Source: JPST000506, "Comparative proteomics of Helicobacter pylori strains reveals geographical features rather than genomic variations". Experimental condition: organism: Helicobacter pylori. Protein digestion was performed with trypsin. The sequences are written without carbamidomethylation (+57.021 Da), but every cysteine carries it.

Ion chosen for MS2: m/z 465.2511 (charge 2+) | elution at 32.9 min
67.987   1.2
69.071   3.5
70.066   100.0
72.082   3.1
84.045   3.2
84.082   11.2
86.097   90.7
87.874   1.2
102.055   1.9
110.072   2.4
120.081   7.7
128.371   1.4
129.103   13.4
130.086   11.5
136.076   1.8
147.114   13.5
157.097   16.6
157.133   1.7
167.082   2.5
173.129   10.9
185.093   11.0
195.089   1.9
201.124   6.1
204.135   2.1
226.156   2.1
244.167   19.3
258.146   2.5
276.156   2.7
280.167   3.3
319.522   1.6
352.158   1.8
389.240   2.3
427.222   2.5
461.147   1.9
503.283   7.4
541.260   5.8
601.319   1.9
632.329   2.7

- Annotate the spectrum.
  147.114 → y1 +K
276.156 → y2 +E
389.240 → y3 +L
503.283 → y4 +N
632.329 → y5 +E
185.093 → b2 +PS
427.222 → b4 +IE
541.260 → b5 +N
129.103 → y1-H2O
130.086 → y1-NH3
258.146 → y2-H2O
167.082 → b2-H2O
280.167 → b3-H2O
157.097 → a2
173.129 → int SI-CO
201.124 → int SI
70.066 → imm P
84.045 → imm E-H2O
84.082 → imm K-NH3
86.097 → imm L/I
102.055 → imm E

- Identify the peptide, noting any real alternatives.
  PSIENLEK
Reliability: 0.90
Could also be: GVTAPDELK (0.05)
The fragments do not clearly separate these candidates.

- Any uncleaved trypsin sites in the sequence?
  No site was missed.

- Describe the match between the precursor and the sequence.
  Taking 465.2506 as the calculated m/z, the error equals +1.2 ppm.

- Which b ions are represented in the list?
  b2, b4 and b5.